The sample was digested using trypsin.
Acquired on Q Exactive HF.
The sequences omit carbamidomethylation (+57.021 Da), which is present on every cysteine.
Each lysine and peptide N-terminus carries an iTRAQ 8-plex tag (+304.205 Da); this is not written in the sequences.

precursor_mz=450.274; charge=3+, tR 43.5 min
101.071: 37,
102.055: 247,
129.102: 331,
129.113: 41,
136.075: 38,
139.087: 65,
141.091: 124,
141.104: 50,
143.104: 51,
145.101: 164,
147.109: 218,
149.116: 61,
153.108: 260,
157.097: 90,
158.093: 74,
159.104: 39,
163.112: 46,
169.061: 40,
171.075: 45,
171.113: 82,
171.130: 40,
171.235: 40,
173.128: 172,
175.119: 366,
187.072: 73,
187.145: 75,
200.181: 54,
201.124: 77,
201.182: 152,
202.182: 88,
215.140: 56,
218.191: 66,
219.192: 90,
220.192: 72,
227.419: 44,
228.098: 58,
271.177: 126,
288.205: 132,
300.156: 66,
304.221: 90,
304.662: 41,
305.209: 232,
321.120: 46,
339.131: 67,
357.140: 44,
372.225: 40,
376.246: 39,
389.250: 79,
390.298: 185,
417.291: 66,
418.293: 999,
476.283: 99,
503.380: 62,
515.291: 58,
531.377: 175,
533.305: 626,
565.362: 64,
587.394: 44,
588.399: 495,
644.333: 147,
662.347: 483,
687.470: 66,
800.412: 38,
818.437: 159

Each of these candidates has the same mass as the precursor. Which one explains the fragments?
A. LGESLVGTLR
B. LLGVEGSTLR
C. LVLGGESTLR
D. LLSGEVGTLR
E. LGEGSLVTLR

LLGVEGSTLR (B). The b and y ion matches total 4 for A, 11 for B, 7 for C, 6 for D and 4 for E.

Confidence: 99%
Assigned peaks: 102.055 is immonium E, 129.102 is internal-GV-CO, 129.113 is immonium R, 157.097 is internal-GV, 158.093 is y1-NH3, 169.061 is internal-EG-H2O, 171.113 is internal-LG, 175.119 is y1, 187.072 is internal-EG, 187.145 is internal-TL-CO, 215.140 is internal-TL, 271.177 is y2-NH3, 288.205 is y2, 372.225 is y3-NH3, 389.250 is y3, 390.298 is a1, 418.293 is b1, 476.283 is y4, 515.291 is y5-H2O, 531.377 is b2, 533.305 is y5, 588.399 is b3, 644.333 is y6-H2O, 662.347 is y6, 687.470 is b4, 818.437 is y8